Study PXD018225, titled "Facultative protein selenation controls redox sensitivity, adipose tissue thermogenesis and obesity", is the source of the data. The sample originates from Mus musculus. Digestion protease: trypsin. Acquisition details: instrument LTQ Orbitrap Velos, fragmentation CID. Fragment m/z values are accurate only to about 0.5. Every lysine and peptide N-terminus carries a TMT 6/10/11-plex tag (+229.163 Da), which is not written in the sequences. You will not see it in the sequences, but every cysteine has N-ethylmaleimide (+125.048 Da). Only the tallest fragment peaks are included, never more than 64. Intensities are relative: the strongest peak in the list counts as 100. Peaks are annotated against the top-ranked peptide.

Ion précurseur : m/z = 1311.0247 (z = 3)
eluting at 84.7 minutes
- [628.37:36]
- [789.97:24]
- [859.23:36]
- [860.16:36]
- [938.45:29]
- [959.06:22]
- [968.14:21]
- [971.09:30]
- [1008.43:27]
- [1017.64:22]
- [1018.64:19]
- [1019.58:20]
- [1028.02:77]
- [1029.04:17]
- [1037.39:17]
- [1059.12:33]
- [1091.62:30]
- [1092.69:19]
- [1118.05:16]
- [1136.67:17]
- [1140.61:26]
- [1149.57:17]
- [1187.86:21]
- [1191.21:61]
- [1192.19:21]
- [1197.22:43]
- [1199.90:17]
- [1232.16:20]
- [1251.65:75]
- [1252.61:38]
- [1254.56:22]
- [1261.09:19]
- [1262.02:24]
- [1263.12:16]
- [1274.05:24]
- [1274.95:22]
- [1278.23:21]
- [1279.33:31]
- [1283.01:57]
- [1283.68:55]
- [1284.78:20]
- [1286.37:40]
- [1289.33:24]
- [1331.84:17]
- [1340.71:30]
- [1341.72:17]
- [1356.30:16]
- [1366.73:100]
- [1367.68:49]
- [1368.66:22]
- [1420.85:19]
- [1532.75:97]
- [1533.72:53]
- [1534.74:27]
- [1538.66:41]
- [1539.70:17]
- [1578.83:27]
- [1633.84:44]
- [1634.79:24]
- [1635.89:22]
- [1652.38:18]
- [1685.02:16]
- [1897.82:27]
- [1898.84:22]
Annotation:
* 628.37 = b4+
* 938.45 = b7+
* 959.06 = b17-H2O++
* 968.14 = b17++
* 1008.43 = b18-H2O++
* 1017.64 = b18++
* 1019.58 = b8-H2O+
* 1059.12 = b19-H2O++
* 1091.62 = y8+
* 1092.69 = y8+ isotope
* 1118.05 = y18++
* 1136.67 = b9+
* 1140.61 = b20-H2O++
* 1149.57 = b20++
* 1191.21 = b21-H2O++
* 1197.22 = y20++
* 1199.90 = b21++
* 1251.65 = b10+
* 1252.61 = b10+ isotope
* 1254.56 = y21++
* 1274.05 = y22-H2O++
* 1283.01 = y22++
* 1340.71 = y23++
* 1356.30 = b24++
* 1366.73 = b11+
* 1367.68 = b11+ isotope
* 1420.85 = b25++
* 1532.75 = y12+
* 1533.72 = y12+ isotope
* 1538.66 = b13+
* 1539.70 = b13+ isotope
* 1633.84 = y13+
* 1634.79 = y13+ isotope
* 1652.38 = y29++
* 1897.82 = y15+
* 1898.84 = y15+ isotope
Peptide call: GLVEPVNVVDN[Deamidated]GDGTHTVTYTPSQEGPYIVSVK
Confidence: 95%
Other candidates: none close
Chemical formula: C169[13C]8H278N40[15N]2O58
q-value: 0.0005
Taxon: Mus musculus
Precursor neutral mass: 3930.052 Da
Residues whose order the peaks leave open: G1-E4, P5-N7, G14-T15, H16-T17, T19-Y20, P22-Q24, G26-K33